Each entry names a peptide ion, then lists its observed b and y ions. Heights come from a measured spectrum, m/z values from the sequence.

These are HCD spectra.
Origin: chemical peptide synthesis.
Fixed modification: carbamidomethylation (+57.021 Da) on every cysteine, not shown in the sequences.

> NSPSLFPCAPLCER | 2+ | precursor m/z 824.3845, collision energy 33
175.119 ... 5 y1
202.082 ... 5 b2
299.135 ... 2 b3
304.162 ... 1 y2
386.167 ... 2 b4
499.251 ... 2 b5
501.728 ... 9 y8++
575.263 ... 3 y9++
577.276 ... 1 y4
646.320 ... 2 b6
674.329 ... 12 y5
675.321 ... 3 y11++
723.847 ... 3 y12++
745.366 ... 5 y6
905.397 ... 5 y7
1002.450 ... 100 y8
1149.518 ... 26 y9
1262.602 ... 5 y10
1349.634 ... 4 y11
1446.687 ... 4 y12

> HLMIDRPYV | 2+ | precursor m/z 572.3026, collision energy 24
118.086 ... 3 y1
251.150 ... 64 b2
378.202 ... 3 y3
382.191 ... 8 b3
513.763 ... 5 b8++
649.330 ... 8 y5
762.414 ... 17 y6
893.455 ... 100 y7
1006.539 ... 29 y8

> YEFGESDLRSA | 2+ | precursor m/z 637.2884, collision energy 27
177.087 ... 1 y2
293.113 ... 60 b2
333.188 ... 4 y3
417.701 ... 1 y8++
440.182 ... 5 b3
446.272 ... 14 y4
491.235 ... 19 y9++
497.203 ... 2 b4
549.249 ... 1 b9++
555.757 ... 1 y10++
561.299 ... 6 y5
592.765 ... 1 b10++
626.246 ... 2 b5
648.331 ... 25 y6
713.278 ... 1 b6
777.374 ... 12 y7
828.305 ... 1 b7
834.395 ... 53 y8
981.464 ... 100 y9
1097.490 ... 1 b9
1110.506 ... 9 y10

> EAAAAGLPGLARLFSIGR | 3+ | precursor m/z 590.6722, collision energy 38
175.119 ... 13 y1
201.087 ... 23 b2
232.140 ... 3 y2
272.124 ... 16 b3
343.161 ... 4 b4
345.224 ... 2 y3
424.759 ... 1 y7++
432.257 ... 5 y4
460.277 ... 3 y8++
516.819 ... 1 y9++
545.330 ... 7 y10++
579.325 ... 7 y5
593.856 ... 99 y11++
650.398 ... 10 y12++
678.909 ... 100 y13++
692.409 ... 8 y6
714.428 ... 90 y14++
749.946 ... 48 y15++
785.465 ... 35 y16++
820.983 ... 3 y17++
1186.705 ... 1 y11